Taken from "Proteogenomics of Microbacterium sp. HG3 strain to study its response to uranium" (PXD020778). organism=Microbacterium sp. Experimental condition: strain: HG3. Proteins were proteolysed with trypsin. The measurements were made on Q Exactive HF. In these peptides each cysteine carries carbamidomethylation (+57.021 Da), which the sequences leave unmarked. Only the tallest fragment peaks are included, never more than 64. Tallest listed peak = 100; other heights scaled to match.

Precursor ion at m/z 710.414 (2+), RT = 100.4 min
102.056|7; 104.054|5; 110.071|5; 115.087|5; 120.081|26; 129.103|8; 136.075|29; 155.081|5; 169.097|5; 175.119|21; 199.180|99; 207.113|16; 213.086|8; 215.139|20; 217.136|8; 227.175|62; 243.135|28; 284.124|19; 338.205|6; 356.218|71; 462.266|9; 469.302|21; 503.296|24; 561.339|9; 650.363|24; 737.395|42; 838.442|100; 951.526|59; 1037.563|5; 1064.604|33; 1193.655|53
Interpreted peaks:
mz,ion
175.12,y1
503.30,y5
650.36,y6
737.40,y7
838.44,y8
951.53,y9
1064.60,y10
1193.66,y11
227.18,b2
356.22,b3
469.30,b4
338.21,b3-18
199.18,a2
215.14,internal LT
243.14,internal IE
102.06,immonium E
120.08,immonium F
Candidates:
- LIELLTSFGASIR | confident, 99%
Modifications: none
Formula: C65H110N16O19
Calculated monoisotopic mass: 1418.8133 Da
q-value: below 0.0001
Stretches of unproven order: G9-I12